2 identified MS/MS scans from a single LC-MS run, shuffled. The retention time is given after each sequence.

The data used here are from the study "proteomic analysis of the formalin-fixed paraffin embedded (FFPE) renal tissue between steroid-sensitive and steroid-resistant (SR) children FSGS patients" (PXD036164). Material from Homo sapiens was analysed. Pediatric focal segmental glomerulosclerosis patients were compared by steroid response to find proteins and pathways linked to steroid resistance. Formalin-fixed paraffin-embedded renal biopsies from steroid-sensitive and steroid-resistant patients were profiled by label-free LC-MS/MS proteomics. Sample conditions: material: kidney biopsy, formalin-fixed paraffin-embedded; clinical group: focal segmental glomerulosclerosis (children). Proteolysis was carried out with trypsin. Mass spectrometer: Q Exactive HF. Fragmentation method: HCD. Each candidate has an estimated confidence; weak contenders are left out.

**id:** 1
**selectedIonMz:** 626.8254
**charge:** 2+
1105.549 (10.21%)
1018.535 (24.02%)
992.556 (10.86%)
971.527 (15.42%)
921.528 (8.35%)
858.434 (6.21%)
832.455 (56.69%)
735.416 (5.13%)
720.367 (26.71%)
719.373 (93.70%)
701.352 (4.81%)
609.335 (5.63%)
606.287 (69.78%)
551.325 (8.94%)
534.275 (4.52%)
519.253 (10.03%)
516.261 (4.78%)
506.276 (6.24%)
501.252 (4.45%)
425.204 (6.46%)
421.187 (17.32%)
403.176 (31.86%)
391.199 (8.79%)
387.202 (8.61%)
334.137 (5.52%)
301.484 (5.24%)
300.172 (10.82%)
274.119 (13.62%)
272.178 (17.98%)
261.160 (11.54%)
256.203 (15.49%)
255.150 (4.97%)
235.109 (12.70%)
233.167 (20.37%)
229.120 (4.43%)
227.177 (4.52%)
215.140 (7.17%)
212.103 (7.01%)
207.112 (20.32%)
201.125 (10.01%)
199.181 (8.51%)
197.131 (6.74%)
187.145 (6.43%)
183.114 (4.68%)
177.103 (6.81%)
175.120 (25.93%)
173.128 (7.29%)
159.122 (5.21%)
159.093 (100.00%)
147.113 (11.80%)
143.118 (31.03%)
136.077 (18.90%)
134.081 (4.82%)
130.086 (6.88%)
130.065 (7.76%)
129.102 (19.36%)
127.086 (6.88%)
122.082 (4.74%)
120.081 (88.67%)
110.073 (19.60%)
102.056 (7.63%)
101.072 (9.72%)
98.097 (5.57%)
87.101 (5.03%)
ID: FSWLLSQSER - secure
Annotated peaks:
imm(Q): 101.072
imm(E): 102.056
imm(F): 120.081
imm(W): 159.093
LS-CO internal: 173.128
y1: 175.120
LS-H2O internal: 183.114
LL-CO internal: 199.181
LS internal: 201.125
a2: 207.112
LL internal: 227.177
b2: 235.109
WL-CO internal: 272.178
SW internal: 274.119
WL internal: 300.172
SWL internal: 387.202
y3: 391.199
b3-H2O: 403.176
b3: 421.187
y8-NH3(2+): 501.252
a4: 506.276
b4-H2O: 516.261
y4: 519.253
b4: 534.275
y5: 606.287
y6-H2O: 701.352
y6: 719.373
y7: 832.455
y8: 1018.535
tR = 41.3 min

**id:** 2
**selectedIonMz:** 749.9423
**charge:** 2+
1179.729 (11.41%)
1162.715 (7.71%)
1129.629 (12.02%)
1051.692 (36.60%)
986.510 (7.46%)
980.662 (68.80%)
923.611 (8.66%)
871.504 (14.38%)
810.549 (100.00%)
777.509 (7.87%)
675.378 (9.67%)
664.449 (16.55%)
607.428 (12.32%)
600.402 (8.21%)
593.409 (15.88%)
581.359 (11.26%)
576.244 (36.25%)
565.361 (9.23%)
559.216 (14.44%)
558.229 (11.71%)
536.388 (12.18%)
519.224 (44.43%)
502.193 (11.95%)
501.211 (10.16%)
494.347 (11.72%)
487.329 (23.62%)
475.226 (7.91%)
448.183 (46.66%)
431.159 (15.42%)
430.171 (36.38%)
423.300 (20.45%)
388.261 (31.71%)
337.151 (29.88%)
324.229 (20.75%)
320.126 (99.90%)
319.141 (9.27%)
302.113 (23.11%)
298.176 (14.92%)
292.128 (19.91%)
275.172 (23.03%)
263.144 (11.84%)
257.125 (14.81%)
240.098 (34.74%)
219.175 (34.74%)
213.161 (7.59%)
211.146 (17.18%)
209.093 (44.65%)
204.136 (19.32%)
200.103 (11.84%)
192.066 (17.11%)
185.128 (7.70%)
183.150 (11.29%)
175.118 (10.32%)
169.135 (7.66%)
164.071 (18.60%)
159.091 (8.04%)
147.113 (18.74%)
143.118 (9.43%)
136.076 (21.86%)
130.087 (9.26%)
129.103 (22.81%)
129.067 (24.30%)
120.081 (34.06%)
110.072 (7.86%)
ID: (+27.99)-YQQAGLPLIVLAGK - probable
Annotated peaks:
AG internal: 129.067
y1-H2O: 129.103
y1-NH3: 130.087
imm(Y): 136.076
y1: 147.113
a1: 164.071
LP-CO internal: 183.150
LA internal: 185.128
b1: 192.066
QA internal: 200.103
y2: 204.136
LP internal: 211.146
IV internal: 213.161
QQ internal: 257.125
y3: 275.172
a2: 292.128
b2-H2O: 302.113
b2: 320.126
LPL internal: 324.229
y4: 388.261
PLIV internal: 423.300
b3-H2O: 430.171
b3-NH3: 431.159
b3: 448.183
y5: 487.329
b4-H2O: 501.211
b4-NH3: 502.193
b4: 519.224
b5-H2O: 558.229
b5-NH3: 559.216
b5: 576.244
y6: 600.402
y8: 810.549
y9: 923.611
y10: 980.662
y11: 1051.692
y12-NH3: 1162.715
y12: 1179.729
tR = 70.9 min